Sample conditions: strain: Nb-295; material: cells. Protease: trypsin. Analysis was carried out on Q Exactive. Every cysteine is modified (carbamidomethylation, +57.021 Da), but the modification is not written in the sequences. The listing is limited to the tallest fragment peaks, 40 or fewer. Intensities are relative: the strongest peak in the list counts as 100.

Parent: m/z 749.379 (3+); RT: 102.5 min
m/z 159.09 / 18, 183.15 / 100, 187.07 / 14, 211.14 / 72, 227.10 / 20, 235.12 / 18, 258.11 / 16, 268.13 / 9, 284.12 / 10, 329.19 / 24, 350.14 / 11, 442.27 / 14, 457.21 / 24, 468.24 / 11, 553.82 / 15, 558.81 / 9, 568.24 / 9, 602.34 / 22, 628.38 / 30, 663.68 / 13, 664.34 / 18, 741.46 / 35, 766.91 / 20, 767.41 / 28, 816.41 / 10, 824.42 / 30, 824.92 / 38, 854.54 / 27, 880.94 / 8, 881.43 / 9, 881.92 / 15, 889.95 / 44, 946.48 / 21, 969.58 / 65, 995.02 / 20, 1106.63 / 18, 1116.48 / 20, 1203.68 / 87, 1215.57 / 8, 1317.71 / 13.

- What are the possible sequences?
  AGEPLMDGSANPHDILDVLGPK
Posterior probability: 0.90
Close rivals: nothing close

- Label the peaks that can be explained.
  183.15 = PL-CO internal, 187.07 = GE internal, 211.14 = PL internal, 235.12 = PH internal, 258.11 = b3, 284.12 = GEP internal, 468.24 = b5, 553.82 = y10²⁺, 602.34 = y11²⁺, 628.38 = y6, 663.68 = y19³⁺, 741.46 = y7, 766.91 = y15²⁺, 767.41 = y15²⁺ isotope, 824.42 = y16²⁺, 824.92 = y16²⁺ isotope, 854.54 = y8, 880.94 = y17-H2O²⁺, 881.43 = y17-NH3²⁺, 889.95 = y17²⁺, 946.48 = y18²⁺, 969.58 = y9, 995.02 = y19²⁺, 1106.63 = y10, 1203.68 = y11, 1317.71 = y12